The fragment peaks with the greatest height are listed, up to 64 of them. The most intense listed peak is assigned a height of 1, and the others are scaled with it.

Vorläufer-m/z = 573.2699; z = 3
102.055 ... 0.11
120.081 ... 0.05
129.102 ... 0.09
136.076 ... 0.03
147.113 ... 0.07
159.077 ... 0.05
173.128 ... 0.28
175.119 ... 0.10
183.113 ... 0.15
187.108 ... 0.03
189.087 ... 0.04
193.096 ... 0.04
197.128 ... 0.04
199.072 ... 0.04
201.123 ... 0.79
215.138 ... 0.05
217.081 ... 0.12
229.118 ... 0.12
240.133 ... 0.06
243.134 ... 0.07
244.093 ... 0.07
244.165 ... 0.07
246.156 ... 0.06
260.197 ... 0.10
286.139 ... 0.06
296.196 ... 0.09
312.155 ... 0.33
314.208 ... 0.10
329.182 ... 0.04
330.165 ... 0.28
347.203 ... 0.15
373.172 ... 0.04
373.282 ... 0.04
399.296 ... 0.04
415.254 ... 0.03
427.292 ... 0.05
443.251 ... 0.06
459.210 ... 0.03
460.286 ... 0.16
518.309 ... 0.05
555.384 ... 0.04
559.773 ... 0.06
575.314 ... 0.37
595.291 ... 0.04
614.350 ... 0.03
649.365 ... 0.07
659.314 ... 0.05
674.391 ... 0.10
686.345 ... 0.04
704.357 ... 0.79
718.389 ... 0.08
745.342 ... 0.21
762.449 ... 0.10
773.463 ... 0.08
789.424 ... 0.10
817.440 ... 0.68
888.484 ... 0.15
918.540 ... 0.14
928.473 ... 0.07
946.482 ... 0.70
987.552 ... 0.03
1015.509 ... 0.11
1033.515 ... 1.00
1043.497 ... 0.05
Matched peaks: y1 +R at 175.119; y4 +RPW at 614.350; y8 2+ at 559.773; y9 2+ +A at 595.291; y10 2+ +Q at 659.314; y12 2+ +GD at 745.342; b2 +DL at 229.118; b3 +G at 286.139; a2 at 201.123; imm(E) at 102.055; imm(Y) at 136.076
Matches: {"DLGDQAPEYDRPWR": 0.99}
Modifications: none; Chemical formula: C75H108N22O25; Calculated monoisotopic mass: 1716.7856 Da; Share of listed intensity explained: 17%; Observed mass: 1716.788 Da; Order not fixed by the main ion series: D1-L2, P7-D10, R11-W13
Likely also present: ISELEDLTAR (2+, m/z 573.80): y2 at 246.156; b3 at 330.165; y3 at 347.203; b4 at 443.251; y4 at 460.286; y5 at 575.314; y6 at 704.357; y7 at 817.440; y8 at 946.482; y9 at 1033.515

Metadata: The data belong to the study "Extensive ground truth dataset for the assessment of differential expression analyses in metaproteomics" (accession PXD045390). Digestion of the proteins employed trypsin. Setup: Orbitrap Exploris 480, HCD.